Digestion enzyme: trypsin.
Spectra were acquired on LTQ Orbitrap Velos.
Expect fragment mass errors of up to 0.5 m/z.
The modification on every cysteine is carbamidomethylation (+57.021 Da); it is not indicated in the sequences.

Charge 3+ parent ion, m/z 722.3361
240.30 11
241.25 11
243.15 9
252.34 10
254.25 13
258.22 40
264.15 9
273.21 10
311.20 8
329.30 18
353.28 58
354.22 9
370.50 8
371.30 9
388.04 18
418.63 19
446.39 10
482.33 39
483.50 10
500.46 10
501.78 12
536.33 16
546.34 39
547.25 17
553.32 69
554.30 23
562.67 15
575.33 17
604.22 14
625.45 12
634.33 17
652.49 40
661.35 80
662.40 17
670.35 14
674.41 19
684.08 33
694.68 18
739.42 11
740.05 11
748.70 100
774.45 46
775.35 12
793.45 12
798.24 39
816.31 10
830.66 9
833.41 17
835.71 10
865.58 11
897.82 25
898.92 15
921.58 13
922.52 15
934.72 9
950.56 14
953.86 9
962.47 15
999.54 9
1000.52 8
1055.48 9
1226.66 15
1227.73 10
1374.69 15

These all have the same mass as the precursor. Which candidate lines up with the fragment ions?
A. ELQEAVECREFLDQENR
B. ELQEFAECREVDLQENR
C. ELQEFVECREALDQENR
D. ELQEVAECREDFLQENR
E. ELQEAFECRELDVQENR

A; ELQEAVECREFLDQENR. Looking at matched b and y ions, we get 17 for A, 11 for B, 11 for C, 13 for D and 10 for E.

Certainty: 99%
Fragment matches: 748.70 y11²⁺ | 661.35 y5 | 553.32 b5-H2O | 353.28 b3-H2O | 774.45 y6 | 652.49 b6-H2O | 798.24 y12²⁺ | 546.34 y4 | 482.33 b4-H2O | 684.08 y10²⁺ | 897.82 y14²⁺ | 554.30 b5-H2O iso1 | 388.04 y6²⁺ | 662.40 y5 iso1 | 547.25 y4 iso1 | 833.41 y13²⁺ | 1226.66 b10-H2O | 604.22 y9²⁺ | 670.35 b6 | 921.58 y7 | 775.35 y6 iso1 | 865.58 b14-H2O²⁺ | 500.46 b4 | 1227.73 b10-H2O iso1 | 483.50 b4-H2O iso1 | 354.22 b3-H2O iso1 | 371.30 b3 | 243.15 b2